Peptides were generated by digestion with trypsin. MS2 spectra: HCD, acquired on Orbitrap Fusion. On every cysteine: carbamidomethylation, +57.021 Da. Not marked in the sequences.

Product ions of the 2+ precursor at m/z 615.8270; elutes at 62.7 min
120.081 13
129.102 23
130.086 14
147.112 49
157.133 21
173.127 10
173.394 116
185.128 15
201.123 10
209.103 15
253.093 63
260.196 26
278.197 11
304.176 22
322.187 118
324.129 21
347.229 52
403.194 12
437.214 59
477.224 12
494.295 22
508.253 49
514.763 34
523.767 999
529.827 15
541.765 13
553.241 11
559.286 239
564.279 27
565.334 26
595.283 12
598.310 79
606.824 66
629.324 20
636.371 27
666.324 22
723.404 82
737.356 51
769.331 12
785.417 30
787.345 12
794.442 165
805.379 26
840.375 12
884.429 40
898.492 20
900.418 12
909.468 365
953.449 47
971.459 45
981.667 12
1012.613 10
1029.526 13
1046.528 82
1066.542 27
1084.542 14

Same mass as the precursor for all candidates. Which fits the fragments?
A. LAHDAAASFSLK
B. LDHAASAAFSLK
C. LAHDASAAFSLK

It is C, LAHDASAAFSLK. The number of matched b and y ions is 18 for A, 17 for B and 22 for C.

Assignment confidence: near certain, 99%
Labelled peaks:
- y1 +K, 147.11
- y2 +L, 260.20
- y3 +S, 347.23
- y4 +F, 494.30
- y5 +A, 565.33
- y6 +A, 636.37
- y7 +S, 723.40
- y8 +A, 794.44
- y9 +D, 909.47
- y10 +H, 1046.53
- y10++, 523.77
- y11++ +A, 559.29
- b2 +LA, 185.13
- b3 +H, 322.19
- b4 +D, 437.21
- b5 +A, 508.25
- b6 +S, 595.28
- b7 +A, 666.32
- b8 +A, 737.36
- b9 +F, 884.43
- b10 +S, 971.46
- b11 +L, 1084.54
- y1-H2O, 129.10
- y1-NH3, 130.09
- y10-H2O++, 514.76
- b3-H2O, 304.18
- b10-H2O, 953.45
- b10-H2O++, 477.22
- b11-H2O, 1066.54
- a2, 157.13
- precursor-H2O++, 606.82
- internal SL-CO, 173.13
- internal SL, 201.12
- internal AH, 209.10
- internal HD, 253.09
- internal AHD, 324.13
- immonium F, 120.08